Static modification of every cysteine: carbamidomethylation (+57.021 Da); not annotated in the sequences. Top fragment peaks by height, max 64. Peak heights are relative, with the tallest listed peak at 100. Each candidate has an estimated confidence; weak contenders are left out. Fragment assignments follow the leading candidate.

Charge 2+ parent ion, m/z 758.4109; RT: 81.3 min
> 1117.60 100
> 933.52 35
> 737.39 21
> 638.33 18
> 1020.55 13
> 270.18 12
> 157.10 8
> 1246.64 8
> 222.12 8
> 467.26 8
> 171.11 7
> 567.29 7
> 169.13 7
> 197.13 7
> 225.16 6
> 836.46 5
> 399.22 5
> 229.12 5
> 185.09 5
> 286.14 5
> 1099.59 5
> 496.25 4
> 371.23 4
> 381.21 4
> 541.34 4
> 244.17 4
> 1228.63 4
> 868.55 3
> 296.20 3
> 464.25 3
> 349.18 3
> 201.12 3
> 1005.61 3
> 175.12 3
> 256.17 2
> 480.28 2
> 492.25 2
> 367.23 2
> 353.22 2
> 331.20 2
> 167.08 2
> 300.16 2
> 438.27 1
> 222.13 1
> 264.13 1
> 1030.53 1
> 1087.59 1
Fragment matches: 157.10 int(GV), 167.08 int(PS-H2O), 169.13 int(PV-CO), 171.11 b_2, 175.12 y_1, 185.09 int(PS), 197.13 int(PV), 201.12 int(VE-CO), 229.12 int(VE), 270.18 b_3, 286.14 int(GVE), 296.20 int(PVV), 349.18 y_3, 367.23 int(PVVA), 371.23 a_4, 381.21 b_4-H2O, 399.22 b_4, 438.27 int(PVVAA), 467.26 y_9++, 480.28 int(PSPVV), 496.25 y_4, 567.29 y_5, 638.33 y_6, 737.39 y_7, 836.46 y_8, 933.52 y_9, 1020.55 y_10, 1099.59 y_11-H2O, 1117.60 y_11, 1228.63 y_12-H2O, 1246.64 y_12
Sequence: LGVEPSPVVAAFSSR [99%]
Mods: none; Matched intensity: 87%; Bond coverage: 12 of 14; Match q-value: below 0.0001; Protein match: Subtilisin-like protease (KK1_009636, A0A151TTL4); Location: 480-494; Species: Cajanus cajan

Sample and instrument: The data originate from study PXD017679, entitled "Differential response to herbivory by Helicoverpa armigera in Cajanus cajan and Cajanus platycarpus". Taxon: Cajanus cajan. The proteins underwent trypsin digestion. What were the spectra measured on? Q Exactive HF.